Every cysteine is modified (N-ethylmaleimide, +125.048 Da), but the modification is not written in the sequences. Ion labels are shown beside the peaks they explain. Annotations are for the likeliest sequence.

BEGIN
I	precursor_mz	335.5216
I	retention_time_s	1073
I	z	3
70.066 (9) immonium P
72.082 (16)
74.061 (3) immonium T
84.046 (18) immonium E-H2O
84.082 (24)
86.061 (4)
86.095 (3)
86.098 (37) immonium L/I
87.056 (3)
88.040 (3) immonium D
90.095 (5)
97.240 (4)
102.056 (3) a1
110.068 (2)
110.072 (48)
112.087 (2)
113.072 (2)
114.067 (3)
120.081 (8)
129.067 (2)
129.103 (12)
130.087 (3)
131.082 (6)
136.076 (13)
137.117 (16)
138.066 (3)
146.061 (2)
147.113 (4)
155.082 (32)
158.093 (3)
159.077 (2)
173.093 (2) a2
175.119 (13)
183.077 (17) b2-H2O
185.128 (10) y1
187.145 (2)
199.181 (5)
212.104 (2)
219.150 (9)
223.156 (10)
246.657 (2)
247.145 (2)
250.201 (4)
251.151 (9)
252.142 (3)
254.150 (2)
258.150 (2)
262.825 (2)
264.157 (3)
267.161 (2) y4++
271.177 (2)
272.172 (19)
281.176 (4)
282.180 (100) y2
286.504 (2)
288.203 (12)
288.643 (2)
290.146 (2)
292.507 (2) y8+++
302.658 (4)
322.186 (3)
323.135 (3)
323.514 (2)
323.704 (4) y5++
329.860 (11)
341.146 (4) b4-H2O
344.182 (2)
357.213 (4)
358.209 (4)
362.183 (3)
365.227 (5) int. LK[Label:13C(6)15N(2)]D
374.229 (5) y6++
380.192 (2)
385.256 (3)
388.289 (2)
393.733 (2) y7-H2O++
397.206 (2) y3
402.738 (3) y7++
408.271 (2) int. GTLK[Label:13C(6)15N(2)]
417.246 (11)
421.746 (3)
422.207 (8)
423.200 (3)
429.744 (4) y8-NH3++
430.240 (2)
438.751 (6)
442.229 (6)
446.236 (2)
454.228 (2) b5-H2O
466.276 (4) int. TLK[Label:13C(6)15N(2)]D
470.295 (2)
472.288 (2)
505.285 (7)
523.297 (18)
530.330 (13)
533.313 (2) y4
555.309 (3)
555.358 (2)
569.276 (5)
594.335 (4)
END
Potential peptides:
  EAGTLK[Label:13C(6)15N(2)]DPR[Label:13C(6)15N(4)] - very strong
Formula: C29[13C]12H71N7[15N]6O15
Share of listed intensity explained: 34%
Backbone bonds with an ion: 8 of 8
Species: Drosophila melanogaster
Observed mass: 1003.543 Da

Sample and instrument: Derived from Drosophila melanogaster. The sample: strain: S2R+; material: cells; silac mix: Hakai knockdown (heavy) vs lacZ control knockdown (light), forward. Digested with trypsin. The peptide ions were fragmented by HCD; the mass spectrometer was Q Exactive Plus.